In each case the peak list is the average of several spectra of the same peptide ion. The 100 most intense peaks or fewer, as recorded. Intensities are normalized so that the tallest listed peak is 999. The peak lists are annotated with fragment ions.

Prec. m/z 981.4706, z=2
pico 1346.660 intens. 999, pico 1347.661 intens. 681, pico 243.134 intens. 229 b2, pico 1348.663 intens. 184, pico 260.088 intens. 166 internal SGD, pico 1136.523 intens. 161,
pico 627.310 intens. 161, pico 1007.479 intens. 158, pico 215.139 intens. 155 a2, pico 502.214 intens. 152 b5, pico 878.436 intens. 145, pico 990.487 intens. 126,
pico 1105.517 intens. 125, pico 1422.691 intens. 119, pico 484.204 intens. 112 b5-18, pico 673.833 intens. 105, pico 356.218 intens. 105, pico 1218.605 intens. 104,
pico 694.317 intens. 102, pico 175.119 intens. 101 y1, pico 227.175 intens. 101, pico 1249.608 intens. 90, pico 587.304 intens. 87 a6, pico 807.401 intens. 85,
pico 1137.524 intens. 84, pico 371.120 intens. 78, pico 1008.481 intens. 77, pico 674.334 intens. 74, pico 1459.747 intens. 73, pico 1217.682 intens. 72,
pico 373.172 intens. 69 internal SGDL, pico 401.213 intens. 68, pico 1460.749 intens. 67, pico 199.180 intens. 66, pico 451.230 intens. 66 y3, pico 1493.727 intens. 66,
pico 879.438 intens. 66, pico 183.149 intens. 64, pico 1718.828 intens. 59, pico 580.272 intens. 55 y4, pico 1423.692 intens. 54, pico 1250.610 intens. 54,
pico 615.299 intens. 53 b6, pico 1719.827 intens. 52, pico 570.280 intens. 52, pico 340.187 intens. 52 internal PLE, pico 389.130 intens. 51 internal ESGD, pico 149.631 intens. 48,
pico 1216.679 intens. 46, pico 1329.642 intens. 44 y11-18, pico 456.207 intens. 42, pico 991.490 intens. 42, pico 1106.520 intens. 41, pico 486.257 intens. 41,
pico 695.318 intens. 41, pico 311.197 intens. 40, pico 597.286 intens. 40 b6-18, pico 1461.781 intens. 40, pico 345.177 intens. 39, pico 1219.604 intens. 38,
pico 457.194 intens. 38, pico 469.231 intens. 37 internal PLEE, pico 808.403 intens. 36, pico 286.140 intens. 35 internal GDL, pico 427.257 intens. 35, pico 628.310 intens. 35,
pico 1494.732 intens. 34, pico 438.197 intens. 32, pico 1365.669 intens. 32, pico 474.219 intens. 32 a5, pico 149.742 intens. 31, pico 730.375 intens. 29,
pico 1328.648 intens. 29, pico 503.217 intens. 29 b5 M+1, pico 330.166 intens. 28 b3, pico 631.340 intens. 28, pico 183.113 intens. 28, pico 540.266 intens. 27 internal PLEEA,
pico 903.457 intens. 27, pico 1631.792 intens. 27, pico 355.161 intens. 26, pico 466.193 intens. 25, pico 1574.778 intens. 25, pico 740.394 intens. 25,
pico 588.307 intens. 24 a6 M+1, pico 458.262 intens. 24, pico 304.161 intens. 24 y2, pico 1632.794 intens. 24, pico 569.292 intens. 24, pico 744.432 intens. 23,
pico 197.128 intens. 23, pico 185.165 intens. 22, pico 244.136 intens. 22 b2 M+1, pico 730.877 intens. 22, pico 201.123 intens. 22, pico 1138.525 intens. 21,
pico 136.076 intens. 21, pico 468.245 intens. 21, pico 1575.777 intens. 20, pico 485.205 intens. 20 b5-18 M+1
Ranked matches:
#1 LESGDLPLEEALN[+0.9840]EFER (prob. 0.99)
Mods: deamidation on N13
Calculated monoisotopic mass: 1960.9266 Da
Explained intensity: 22%
Protein: Exodeoxyribonuclease 7 small subunit (xseB, P0A8G9)
Organism: Escherichia coli

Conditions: The sample derives from Escherichia coli. Ion dissociation was performed by HCD.